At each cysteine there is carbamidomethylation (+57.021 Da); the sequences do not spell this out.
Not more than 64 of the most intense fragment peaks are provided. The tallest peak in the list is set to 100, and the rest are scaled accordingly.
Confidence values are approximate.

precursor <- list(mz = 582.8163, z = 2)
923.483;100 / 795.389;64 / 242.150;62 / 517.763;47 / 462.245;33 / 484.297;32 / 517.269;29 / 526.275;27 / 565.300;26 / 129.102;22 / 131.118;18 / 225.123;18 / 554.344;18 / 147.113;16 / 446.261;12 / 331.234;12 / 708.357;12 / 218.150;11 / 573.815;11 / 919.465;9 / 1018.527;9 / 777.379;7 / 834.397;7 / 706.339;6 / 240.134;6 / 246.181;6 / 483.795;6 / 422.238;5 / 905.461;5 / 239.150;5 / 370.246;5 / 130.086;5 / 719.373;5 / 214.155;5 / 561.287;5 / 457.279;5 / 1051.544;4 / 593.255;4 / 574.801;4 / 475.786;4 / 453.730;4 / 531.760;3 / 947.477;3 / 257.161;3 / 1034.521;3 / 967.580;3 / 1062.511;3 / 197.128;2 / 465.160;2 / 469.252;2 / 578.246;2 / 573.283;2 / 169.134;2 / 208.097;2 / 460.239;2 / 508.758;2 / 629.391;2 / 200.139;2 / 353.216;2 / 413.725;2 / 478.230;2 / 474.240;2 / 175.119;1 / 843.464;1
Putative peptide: IQKSFDDIAK
Conf.: 99%
Theoretical neutral mass: 1163.6186 Da
Share of listed intensity explained: 75%
Measured neutral mass: 1163.618 Da
Order not fixed by the main ion series: none
Peaks accounted for:
147.113  y1
218.150  y2
331.234  y3
446.261  y4
561.287  y5
708.357  y6
795.389  y7
923.483  y8
462.245  y8^2+
1051.544  y9
526.275  y9^2+
242.150  b2
370.246  b3
457.279  b4
719.373  b6
834.397  b7
947.477  b8
474.240  b8^2+
1018.527  b9
129.102  y1-18
130.086  y1-17
200.139  y2-18
777.379  y7-18
453.730  y8-17^2+
1034.521  y9-17
517.269  y9-18^2+
517.763  y9-17^2+
225.123  b2-17
353.216  b3-17
214.155  a2
573.815  precursor-18^2+
257.161  int. QK
465.160  int. SFDD
478.230  int. KSFD

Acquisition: Conditions of this sample: run type: standard. Fragmentation by HCD. The peptides are synthetic standards.